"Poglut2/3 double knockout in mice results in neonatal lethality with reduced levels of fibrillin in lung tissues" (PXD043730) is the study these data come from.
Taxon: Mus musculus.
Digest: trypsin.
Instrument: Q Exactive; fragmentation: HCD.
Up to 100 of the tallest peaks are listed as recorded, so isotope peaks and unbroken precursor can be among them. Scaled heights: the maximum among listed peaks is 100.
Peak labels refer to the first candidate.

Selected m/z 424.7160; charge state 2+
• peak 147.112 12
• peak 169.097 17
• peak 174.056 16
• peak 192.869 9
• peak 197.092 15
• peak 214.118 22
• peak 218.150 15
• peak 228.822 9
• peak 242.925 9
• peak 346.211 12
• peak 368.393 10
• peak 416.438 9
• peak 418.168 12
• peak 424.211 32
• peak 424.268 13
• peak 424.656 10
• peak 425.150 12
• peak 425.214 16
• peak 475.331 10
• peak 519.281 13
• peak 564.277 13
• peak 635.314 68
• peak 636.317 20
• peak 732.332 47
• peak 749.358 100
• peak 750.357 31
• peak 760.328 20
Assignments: 147.112 y(1); 218.150 y(2); 346.211 y(3); 564.277 y(4); 635.314 y(5); 749.358 y(6); 214.118 b(2); 732.332 y(6)-NH3; 197.092 b(2)-NH3; 636.317 y(5) iso1; 750.357 y(6) iso1
ID: VNAW(diox)QAK [90%]
Modified residues: dioxidation on W4
Elemental formula: C37H57N11O12
Share of listed intensity explained: 62%
Cleavages seen: 6 of 6
Source protein: Coagulation factor V (F5, O88783)
Protein positions: 2068-2074
Precursor neutral mass: 847.417 Da
Order not fixed by the main ion series: none